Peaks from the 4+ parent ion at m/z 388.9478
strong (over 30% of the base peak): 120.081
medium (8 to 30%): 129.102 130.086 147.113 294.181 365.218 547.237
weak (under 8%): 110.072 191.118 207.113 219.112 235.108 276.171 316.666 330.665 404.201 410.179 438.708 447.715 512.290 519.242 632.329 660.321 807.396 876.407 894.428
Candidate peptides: {"SGQHHIFSFFAFK": "99%"}
Calculated mass: 1551.7623 Da
Explained intensity: 99%
Bonds covered: 9 of 12
Protein match: Ankyrin-2 (Ank2, Q8C8R3)
Location: 1362-1374
Organism: Mus musculus
Observed mass: 1551.762 Da
Order taken from the database: S1-H4
Fragment annotation:
- 147.113: y1
- 294.181: y2
- 365.218: y3
- 512.290: y4
- 410.179: b4
- 547.237: b5
- 660.321: b6
- 330.665: b6++
- 807.396: b7
- 404.201: b7++
- 894.428: b8
- 447.715: b8++
- 129.102: y1-H2O
- 130.086: y1-NH3
- 276.171: y2-H2O
- 632.329: y10-NH3++
- 876.407: b8-H2O
- 438.708: b8-H2O++
- 519.242: a5
- 191.118: internal FA-CO
- 207.113: internal FS-CO
- 219.112: internal FA
- 235.108: internal FS
- 110.072: Imm-H
- 120.081: Imm-F

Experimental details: This one is from Mus musculus. Experimental condition: material: whole brain lysate immunoprecipitate; treatment: control IgG IP; extract: gel plug in-gel tryptic digest. Proteins were subjected to digestion with trypsin. Instrument = Q Exactive Plus.